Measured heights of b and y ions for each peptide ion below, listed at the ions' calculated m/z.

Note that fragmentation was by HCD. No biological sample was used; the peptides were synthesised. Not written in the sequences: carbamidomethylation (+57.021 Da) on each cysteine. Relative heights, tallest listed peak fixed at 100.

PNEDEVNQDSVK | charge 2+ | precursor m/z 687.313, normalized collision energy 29
    [212.1030,100] "b2"
    [1162.5222,99] "y10"
    [690.3417,91] "y6"
    [1033.4796,90] "y9"
    [1276.5652,78] "y11"
    [789.4101,68] "y7"
    [918.4527,56] "y8"
    [341.1456,46] "b3"
    [456.1725,40] "b4"
    [147.1128,35] "y1"
    [333.2133,32] "y3"
    [585.2151,27] "b5"
    [684.2835,23] "b6"
    [448.2402,21] "y4"
    [576.2988,13] "y5"
    [246.1812,11] "y2"
    [1041.4120,11] "b9"

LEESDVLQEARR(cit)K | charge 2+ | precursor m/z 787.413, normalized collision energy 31
    [243.1339,100] "b2"
    [901.5214,86] "y7"
    [788.4373,77] "y6"
    [666.3493,57] "y11²⁺"
    [574.2355,49] "b5"
    [147.1128,47] "y1"
    [660.3787,42] "y5"
    [372.1765,41] "b3"
    [673.3039,36] "b6"
    [531.3362,33] "y4"
    [1202.6488,28] "y10"
    [601.8280,27] "y10²⁺"
    [1331.6914,26] "y11"
    [730.8706,25] "y12²⁺"
    [500.7986,17] "y8²⁺"
    [460.2990,15] "y3"
    [1270.6273,13] "b11"
    [786.3880,12] "b7"
    [558.3120,11] "y9²⁺"
    [459.2086,9] "b4"
    [304.1979,7] "y2"
    [635.8173,6] "b11²⁺"
    [914.4465,4] "b8"
    [1043.4891,3] "b9"
    [1427.7125,3] "b12"
    [451.2643,2] "y7²⁺"
    [714.3599,2] "b12²⁺"

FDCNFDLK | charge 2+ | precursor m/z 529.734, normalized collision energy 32
    [911.3928,100] "y7"
    [796.3658,85] "y6"
    [260.1969,84] "y2"
    [147.1128,58] "y1"
    [263.1026,39] "b2"
    [537.1762,36] "b4"
    [636.3351,32] "y5"
    [522.2922,22] "y4"
    [375.2238,21] "y3"
    [398.6866,9] "y6²⁺"
    [423.1333,9] "b3"
    [799.2715,5] "b6"
    [684.2446,3] "b5"
    [456.2000,2] "y7²⁺"

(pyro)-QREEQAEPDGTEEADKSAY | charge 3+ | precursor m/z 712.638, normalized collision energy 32
    [854.3639,100] "b7"
    [654.2842,39] "b5"
    [725.3213,37] "b6"
    [182.0812,32] "y1"
    [641.7753,20] "y12²⁺"
    [783.3519,11] "y7"
    [1066.4436,10] "b9"
    [583.2722,9] "y5"
    [1282.5433,9] "y12"
    [526.2256,8] "b4"
    [912.3945,7] "y8"
    [1123.4651,7] "b10"
    [253.1183,6] "y2"
    [363.1643,6] "b6²⁺"
    [468.2453,6] "y4"
    [1070.4636,6] "y10"
    [942.3981,5] "b17²⁺"
    [327.6457,4] "b5²⁺"
    [977.9167,4] "b18²⁺"
    [397.1830,3] "b3"

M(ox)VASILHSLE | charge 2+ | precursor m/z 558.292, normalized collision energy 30
    [869.4727,100] "y8"
    [247.1111,71] "b2"
    [318.1482,51] "b3"
    [485.2354,51] "y4"
    [798.4356,47] "y7"
    [598.3195,27] "y5"
    [428.2233,23] "b8²⁺"
    [148.0604,17] "y1"
    [968.5234,11] "b9"
    [384.7073,9] "b7²⁺"
    [711.4036,9] "y6"
    [261.1445,6] "y2"
    [405.1802,6] "b4"
    [348.1765,5] "y3"
    [855.4393,5] "b8"

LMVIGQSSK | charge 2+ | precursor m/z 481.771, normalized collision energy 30
    [718.4094,100] "y7"
    [619.3409,62] "y6"
    [245.1318,56] "b2"
    [506.2569,50] "y5"
    [849.4499,21] "y8"
    [321.1768,12] "y3"
    [344.2002,12] "b3"
    [234.1448,3] "y2"
    [449.2354,3] "y4"
    [147.1128,2] "y1"
    [359.7083,2] "y7²⁺"

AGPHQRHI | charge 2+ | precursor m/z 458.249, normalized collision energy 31
    [394.2197,100] "y6²⁺"
    [422.7305,83] "y7²⁺"
    [553.3205,82] "y4"
    [345.6934,64] "y5²⁺"
    [690.3794,63] "y5"
    [392.7017,46] "b7²⁺"
    [425.2619,31] "y3"
    [647.3372,31] "b6"
    [269.1608,24] "y2"
    [363.1775,13] "b4"
    [787.4322,13] "y6"
    [129.0659,9] "b2"
    [784.3961,9] "b7"
    [324.1722,8] "b6²⁺"
    [491.2361,7] "b5"
    [132.1019,6] "y1"
    [226.1186,5] "b3"

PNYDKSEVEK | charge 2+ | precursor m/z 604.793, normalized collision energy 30
    [1111.5266,100] "y9"
    [147.1128,57] "y1"
    [933.4312,41] "b8"
    [1062.4739,39] "b9"
    [276.1554,34] "y2"
    [556.2669,32] "y9²⁺"
    [591.2985,30] "y5"
    [834.3629,28] "b7"
    [618.2882,23] "b5"
    [375.2238,16] "y3"
    [467.2193,10] "b8²⁺"
    [504.2664,8] "y4"

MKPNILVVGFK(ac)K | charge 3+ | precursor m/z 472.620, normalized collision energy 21
    [521.3082,100] "y4"
    [620.3766,90] "y5"
    [719.4450,63] "y6"
    [796.4750,45] "b7"
    [584.3225,40] "b5"
    [310.6920,38] "y5²⁺"
    [697.4066,34] "b6"
    [349.2069,26] "b6²⁺"
    [398.7411,23] "b7²⁺"
    [464.2867,15] "y3"
    [360.2262,10] "y6²⁺"
    [317.2183,7] "y2"
    [448.2753,7] "b8²⁺"
    [578.8581,7] "y10²⁺"
    [292.6649,5] "b5²⁺"
    [832.5291,4] "y7"
    [261.1577,3] "y4²⁺"
    [642.9056,3] "y11²⁺"
    [260.1427,1] "b2"
    [416.7682,1] "y7²⁺"